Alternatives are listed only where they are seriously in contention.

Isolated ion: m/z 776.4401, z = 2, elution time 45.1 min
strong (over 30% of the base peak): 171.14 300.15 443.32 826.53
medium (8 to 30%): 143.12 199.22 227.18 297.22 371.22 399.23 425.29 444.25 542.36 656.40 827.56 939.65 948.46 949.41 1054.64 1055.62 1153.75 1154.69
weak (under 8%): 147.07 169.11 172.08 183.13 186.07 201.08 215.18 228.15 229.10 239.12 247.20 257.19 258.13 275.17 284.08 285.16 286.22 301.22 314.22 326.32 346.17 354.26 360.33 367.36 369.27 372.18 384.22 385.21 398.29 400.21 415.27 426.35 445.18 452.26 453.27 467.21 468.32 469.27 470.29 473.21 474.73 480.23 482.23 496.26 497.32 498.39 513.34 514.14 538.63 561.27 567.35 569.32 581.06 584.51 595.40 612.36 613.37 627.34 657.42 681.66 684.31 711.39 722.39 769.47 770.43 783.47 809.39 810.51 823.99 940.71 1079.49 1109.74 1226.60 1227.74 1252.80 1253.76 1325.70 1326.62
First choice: GLEVVDLGINVPAQK
ID confidence: near certain, 99%
Mods: none; Elemental formula: C69H118N18O22; Calculated monoisotopic mass: 1550.8668 Da; Mass error: -0.7 ppm; Source protein: Methionine synthase B12-binding module cap domain protein (Ccel_3199, B8I0G3); Organism: Ruminiclostridium cellulolyticum; Observed mass: 1550.866 Da
Matched peaks: 147.07 (y1 +K), 275.17 (y2 +Q), 346.17 (y3 +A), 443.32 (y4 +P), 542.36 (y5 +V), 656.40 (y6 +N), 769.47 (y7 +I), 826.53 (y8 +G), 939.65 (y9 +L), 1054.64 (y10 +D), 1153.75 (y11 +V), 1252.80 (y12 +V), 171.14 (b2 +GL), 300.15 (b3 +E), 399.23 (b4 +V), 498.39 (b5 +V), 613.37 (b6 +D), 783.47 (b8 +LG), 1109.74 (b11 +INV), 257.19 (y2-H2O), 425.29 (y4-H2O), 480.23 (b5-H2O), 595.40 (b6-H2O), 143.12 (a2), 371.22 (a4), 400.21 (b4 iso1), 444.25 (y4 iso1), 657.42 (y6 iso1), 770.43 (y7 iso1), 827.56 (y8 iso1), 940.71 (y9 iso1), 1055.62 (y10 iso1), 1154.69 (y11 iso1), 1253.76 (y12 iso1)

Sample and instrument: Digestion protease: trypsin. Acquisition details: instrument LTQ Orbitrap Elite, fragmentation HCD. Low-resolution MS/MS; allow 0.5 m/z on fragment masses.